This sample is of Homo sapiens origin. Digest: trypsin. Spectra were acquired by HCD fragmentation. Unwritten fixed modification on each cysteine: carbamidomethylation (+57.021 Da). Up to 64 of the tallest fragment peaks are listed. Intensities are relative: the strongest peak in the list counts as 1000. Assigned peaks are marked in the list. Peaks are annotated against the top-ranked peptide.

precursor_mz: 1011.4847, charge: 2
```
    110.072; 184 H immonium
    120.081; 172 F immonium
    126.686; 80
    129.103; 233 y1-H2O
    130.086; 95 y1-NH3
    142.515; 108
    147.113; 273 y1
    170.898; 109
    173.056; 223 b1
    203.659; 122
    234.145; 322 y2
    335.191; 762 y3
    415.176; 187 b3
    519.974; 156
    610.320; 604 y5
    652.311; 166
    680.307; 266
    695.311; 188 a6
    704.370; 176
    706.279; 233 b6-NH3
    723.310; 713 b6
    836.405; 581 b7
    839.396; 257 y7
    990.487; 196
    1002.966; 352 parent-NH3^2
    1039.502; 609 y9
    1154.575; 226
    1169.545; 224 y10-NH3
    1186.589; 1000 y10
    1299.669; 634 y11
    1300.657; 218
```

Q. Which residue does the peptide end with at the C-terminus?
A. K, that is, lysine.

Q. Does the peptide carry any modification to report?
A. Reportable modification: yes; carbamylation on the N-terminus.

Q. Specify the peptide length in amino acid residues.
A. 17 residues.

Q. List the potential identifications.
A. (carb)-EIENGHIFTVNDQFTSK
Reliability: high

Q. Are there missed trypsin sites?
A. None present.

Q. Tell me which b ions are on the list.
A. b1, b3, b6 and b7.